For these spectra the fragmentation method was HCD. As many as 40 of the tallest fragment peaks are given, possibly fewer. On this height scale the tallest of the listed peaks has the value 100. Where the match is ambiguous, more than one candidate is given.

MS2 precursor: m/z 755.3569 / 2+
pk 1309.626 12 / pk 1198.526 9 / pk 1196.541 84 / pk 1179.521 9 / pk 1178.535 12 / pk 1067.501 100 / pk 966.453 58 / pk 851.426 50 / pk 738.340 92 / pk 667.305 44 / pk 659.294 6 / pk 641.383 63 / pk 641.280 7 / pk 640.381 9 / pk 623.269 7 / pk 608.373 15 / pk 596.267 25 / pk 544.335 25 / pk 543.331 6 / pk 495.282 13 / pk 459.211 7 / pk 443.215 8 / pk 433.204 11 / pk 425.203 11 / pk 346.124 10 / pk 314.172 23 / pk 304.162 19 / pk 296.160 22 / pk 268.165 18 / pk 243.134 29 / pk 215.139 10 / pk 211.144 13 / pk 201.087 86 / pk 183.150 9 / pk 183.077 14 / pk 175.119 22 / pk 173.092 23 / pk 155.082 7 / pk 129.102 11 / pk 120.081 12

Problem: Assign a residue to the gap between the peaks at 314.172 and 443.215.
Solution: Gap: 129.043 | Match: glutamate (E) | Residue mass: 129.043

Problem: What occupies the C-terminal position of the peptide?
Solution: Arginine, symbol R.

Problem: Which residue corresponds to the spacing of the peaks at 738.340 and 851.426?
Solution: The residue mass of leucine or isoleucine (L/I) is 113.084, which matches the gap of 113.086.

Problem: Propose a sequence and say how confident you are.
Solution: EAIETDIAAYEER
Probability correct: 99%
Also possible: -

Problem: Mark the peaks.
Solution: y1 = 175.119 | y2 = 304.162 | y3 = 433.204 | y4 = 596.267 | y5 = 667.305 | y6 = 738.340 | y7 = 851.426 | y8 = 966.453 | y9 = 1067.501 | y10 = 1196.541 | y11 = 1309.626 | b2 = 201.087 | b3 = 314.172 | b4 = 443.215 | b6 = 659.294 | y10-H2O = 1178.535 | y10-NH3 = 1179.521 | b2-H2O = 183.077 | b3-H2O = 296.160 | b4-H2O = 425.203 | b6-H2O = 641.280 | a2 = 173.092 | internal-IE-CO = 215.139 | internal-IE = 243.134 | internal-ETD = 346.124 | internal-IETD = 459.211

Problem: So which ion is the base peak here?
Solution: m/z 1067.501 is labelled y9, which refers to the last 9 residues (TDIAAYEER), charge 1+.

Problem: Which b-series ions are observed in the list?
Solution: b2, b3, b4 and b6.

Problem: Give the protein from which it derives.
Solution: Spectrin beta chain, non-erythrocytic 1 (SPTBN1, Q01082), residues 465 to 477.

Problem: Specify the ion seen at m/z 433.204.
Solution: m/z 433.204 is assigned as y3, that is, the last 3 residues (EER), charge 1+.